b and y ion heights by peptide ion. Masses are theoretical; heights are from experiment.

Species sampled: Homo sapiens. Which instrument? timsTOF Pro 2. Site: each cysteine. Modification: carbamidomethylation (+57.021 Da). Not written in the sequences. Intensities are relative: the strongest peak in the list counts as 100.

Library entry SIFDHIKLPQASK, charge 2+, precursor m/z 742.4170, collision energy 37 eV
433.241/8.94 = y4,
463.219/17.08 = b4,
530.293/21.14 = y5,
600.278/8.13 = b5,
643.377/100.00 = y6,
713.362/43.09 = b6,
771.472/68.31 = y7,
841.457/42.29 = b7,
884.556/17.08 = y8,
954.541/33.33 = b8,
1021.615/29.27 = y9,
1283.711/8.13 = y11

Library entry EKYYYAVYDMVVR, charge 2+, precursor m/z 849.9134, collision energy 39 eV
373.256/14.28 = y3,
421.208/67.53 = b3,
504.296/100.00 = y4,
584.271/35.06 = b4,
619.323/45.46 = y5,
747.335/15.59 = b5,
782.387/67.53 = y6,
818.372/59.72 = b6,
881.455/31.18 = y7,
952.492/89.60 = y8,
1115.555/12.99 = y9,
1278.619/51.95 = y10,
1441.682/28.56 = y11

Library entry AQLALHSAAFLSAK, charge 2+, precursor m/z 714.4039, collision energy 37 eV
305.182/39.53 = y3,
313.187/31.40 = b3,
384.224/12.79 = b4,
418.266/25.59 = y4,
565.334/25.59 = y5,
636.372/100.00 = y6,
707.409/12.79 = y7,
721.399/55.81 = b7,
794.441/24.41 = y8,
863.473/29.08 = b9,
931.500/26.73 = y9,
1010.542/13.95 = b10,
1044.584/11.63 = y10,
1115.621/23.25 = y11,
1228.705/29.08 = y12

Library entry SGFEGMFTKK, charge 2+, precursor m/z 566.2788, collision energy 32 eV
292.129/54.54 = b3,
376.255/67.68 = y3,
421.172/24.24 = b4,
478.193/42.43 = b5,
523.324/26.27 = y4,
654.364/66.65 = y5,
711.386/100.00 = y6,
840.428/90.92 = y7,
987.497/48.49 = y8,
1044.518/11.11 = y9

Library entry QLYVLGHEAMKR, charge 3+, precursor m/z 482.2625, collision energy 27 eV
386.200/26.88 = y6^2,
405.213/6.25 = b3,
414.711/100.00 = y7^2,
434.254/12.50 = y3,
471.253/28.12 = y8^2,
505.292/39.38 = y4,
520.787/46.24 = y9^2,
602.319/13.75 = y10^2,
634.334/39.38 = y5,
771.393/6.25 = y6,
828.414/6.25 = y7,
941.499/15.62 = y8

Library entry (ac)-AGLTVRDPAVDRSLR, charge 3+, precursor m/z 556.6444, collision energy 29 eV
266.172/21.83 = y4^2,
375.235/30.96 = y3,
457.264/100.00 = y8^2,
484.277/20.63 = b5,
514.778/22.22 = y9^2,
640.378/4.36 = b6,
747.407/8.73 = b14^2,
755.405/27.39 = b7,
852.457/4.76 = b8,
923.495/5.16 = b9,
1022.563/18.65 = b10,
1137.590/14.28 = b11

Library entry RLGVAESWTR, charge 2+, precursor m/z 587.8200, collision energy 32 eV
426.282/65.38 = b4,
462.246/62.84 = y3,
497.319/61.52 = b5,
549.278/79.49 = y4,
626.362/32.06 = b6,
678.321/60.25 = y5,
713.394/100.00 = b7,
749.358/35.89 = y6,
899.473/64.11 = b8,
905.448/56.40 = y8,
1000.521/76.90 = b9,
1018.532/12.82 = y9

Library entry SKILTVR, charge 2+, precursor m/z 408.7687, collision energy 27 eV
274.187/8.99 = y2,
329.218/17.98 = b3,
375.235/34.52 = y3,
442.302/7.92 = b4,
488.319/50.00 = y4,
601.403/100.00 = y5,
642.419/3.96 = b6

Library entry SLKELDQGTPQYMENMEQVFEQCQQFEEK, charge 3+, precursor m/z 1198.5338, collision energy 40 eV
405.198/80.32 = y3,
552.266/19.68 = y4,
680.325/18.03 = y5,
686.372/40.99 = b6,
686.796/36.06 = y10^2,
871.452/100.00 = b8,
968.414/40.99 = y7,
972.500/54.10 = b9,
1096.473/19.68 = y8,
1111.509/45.90 = b19^2,
1197.611/34.42 = b11,
1198.995/93.46 = y18^2,
1249.564/44.26 = b21^2,
1311.551/98.34 = y20^2,
1360.674/16.39 = b12,
1454.615/18.03 = y23^2,
1471.652/39.36 = y11,
1521.667/45.90 = b25^2,
1595.202/40.99 = b26^2,
1659.723/18.03 = b27^2

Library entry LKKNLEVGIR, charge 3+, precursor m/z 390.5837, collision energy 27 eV
288.203/44.80 = y2,
345.224/82.28 = y3,
370.281/36.45 = b3,
444.293/100.00 = y4,
484.324/22.91 = b4,
528.830/38.55 = y9^2,
573.336/54.15 = y5,
597.408/29.17 = b5,
686.420/33.33 = y6,
800.462/26.05 = y7,
928.557/25.00 = y8

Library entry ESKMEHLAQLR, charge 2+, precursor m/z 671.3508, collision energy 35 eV
476.217/45.00 = b4,
487.299/70.02 = y4,
600.383/100.00 = y5,
605.260/18.33 = b5,
737.442/23.33 = y6,
855.403/70.02 = b7,
866.484/93.31 = y7,
997.525/18.33 = y8,
1054.499/60.01 = b9

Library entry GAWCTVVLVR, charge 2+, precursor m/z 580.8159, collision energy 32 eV
274.187/7.09 = y2,
387.271/29.79 = y3,
475.176/17.72 = b4,
486.340/94.34 = y4,
585.408/9.22 = y5,
675.292/44.68 = b6,
686.456/100.00 = y6,
846.487/78.03 = y7,
887.444/31.20 = b8,
1032.566/20.57 = y8

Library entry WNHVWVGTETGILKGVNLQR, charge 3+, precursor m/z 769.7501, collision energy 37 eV
301.130/49.34 = b2,
303.178/29.86 = y2,
407.748/45.46 = y7^2,
438.188/72.71 = b3,
440.217/16.88 = b7^2,
464.290/12.99 = y8^2,
537.257/100.00 = b4,
549.343/72.71 = y10^2,
555.262/37.67 = b9^2,
605.786/84.42 = b10^2,
629.373/29.86 = y5,
664.388/29.86 = y12^2,
686.394/58.45 = y6,
714.912/25.98 = y13^2,
723.336/14.28 = b5,
743.423/92.19 = y14^2,
747.380/62.35 = b13^2,
814.489/31.18 = y7,
822.405/58.45 = b6,
885.997/27.27 = y16^2,
927.573/58.45 = y8,
935.531/49.34 = y17^2,
1004.060/94.82 = y18^2,
1061.082/12.99 = y19^2,
1097.679/48.05 = y10,
1380.670/32.47 = b12

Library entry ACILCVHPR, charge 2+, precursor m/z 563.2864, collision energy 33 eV
232.075/14.49 = b2,
272.172/28.98 = y2,
345.159/6.54 = b3,
409.231/20.56 = y3,
458.243/10.28 = b4,
508.299/61.23 = y4,
618.274/9.81 = b5,
668.330/70.56 = y5,
717.342/27.10 = b6,
781.414/100.00 = y6,
894.498/24.30 = y7